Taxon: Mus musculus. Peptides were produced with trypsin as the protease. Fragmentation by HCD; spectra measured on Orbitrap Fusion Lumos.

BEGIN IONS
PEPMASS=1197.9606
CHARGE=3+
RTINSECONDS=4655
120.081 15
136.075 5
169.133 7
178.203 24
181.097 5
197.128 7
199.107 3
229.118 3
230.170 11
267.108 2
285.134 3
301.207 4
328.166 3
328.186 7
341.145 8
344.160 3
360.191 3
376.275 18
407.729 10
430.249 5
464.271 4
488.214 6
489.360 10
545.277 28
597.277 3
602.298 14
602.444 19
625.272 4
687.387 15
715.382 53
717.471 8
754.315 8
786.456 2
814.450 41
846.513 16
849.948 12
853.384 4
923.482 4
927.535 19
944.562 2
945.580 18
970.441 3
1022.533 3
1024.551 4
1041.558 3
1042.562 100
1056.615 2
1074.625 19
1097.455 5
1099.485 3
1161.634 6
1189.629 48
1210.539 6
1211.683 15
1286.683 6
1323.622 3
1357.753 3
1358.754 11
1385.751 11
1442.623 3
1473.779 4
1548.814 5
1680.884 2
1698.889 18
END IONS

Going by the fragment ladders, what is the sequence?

A neutral mass of 3590.860 Da follows from the precursor at m/z 1197.9606 with charge 3+.

We read the y series from the C-terminus, starting from water plus a proton (19.018):
y1 376.275: +357.257 = K(+229.16)
y2 489.360: +113.085 = L/I
y3 602.444: +113.084 = L/I
y4 717.471: +115.027 = D
y5 846.513: +129.042 = E
y6 945.580: +99.067 = V
y7 1074.625: +129.045 = E
y8 1211.683: +137.058 = H
y9 1358.754: +147.071 = F
y10 1473.779: +115.025 = D
y12 1698.889: +225.110 = a gap that may be P + Q (this step gives no order)
Between the last y ion and the whole peptide (MH+): 1892.98 = a gap, not read here

The b series goes from the N-terminus, and its starting value is a proton (1.007):
b1 301.207: +300.200 = A with the terminal +229.16
b2 430.249: +129.042 = E
b3 545.277: +115.028 = D
b4 602.298: +57.021 = G
b5 715.382: +113.084 = L/I
b6 814.450: +99.068 = V
b7 927.535: +113.085 = L/I
b8 1042.562: +115.027 = D
b9 1189.629: +147.067 = F
b10 1286.683: +97.054 = P
b11 1385.751: +99.068 = V
b12 1548.814: +163.063 = Y

Given the precursor mass, the b ion at 1548.814 and the y ion at 1698.889 break bonds that are 345.17 apart: a gap, not read here

Together the steps give [+229.1629]-AEDGLVLDFPVY[345.17 Da][225.110 Da]DFHEVEDLLK[+229.1629], with each open stretch written as its mass. L = Leu or Ile.

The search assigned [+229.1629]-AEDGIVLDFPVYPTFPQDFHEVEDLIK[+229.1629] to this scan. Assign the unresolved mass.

PTF accounts for the 345.17 gap (calc. 345.169).
PQ accounts for the 225.110 gap (calc. 225.111).
Total: 3590.859 Da calculated, 3590.860 Da from the precursor.

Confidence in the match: 99%
Labelled peaks:
1042.562 → b8
715.382 → b5
1189.629 → b9
814.450 → b6
545.277 → b3
927.535 → b7
602.444 → y3
1074.625 → y7
376.275 → y1
1698.889 → y12
945.580 → y6
846.513 → y5
120.081 → imm F
687.387 → a5
1211.683 → y8
602.298 → b4
849.948 → y12^2+
1385.751 → b11
1358.754 → y9
230.170 → intact tag
489.360 → y2
754.315 → internal-PQDFHE
717.471 → y4
341.145 → internal-PQD
328.186 → internal-VLD
197.128 → internal-PV
169.133 → internal-PV-28
1286.683 → b10
1161.634 → a9
488.214 → internal-FPQD
181.097 → internal-PT-18
1548.814 → b12
136.075 → imm Y
430.249 → b2
625.272 → internal-PQDFH
1473.779 → y10
301.207 → b1
923.482 → y13^2+
1024.551 → b8-18
360.191 → internal-PVY
1022.533 → y15^2+
199.107 → internal-PT
285.134 → internal-FH
1357.753 → a11
229.118 → internal-LD
267.108 → internal-HE
786.456 → a6
1056.615 → y7-18
1680.884 → y12-18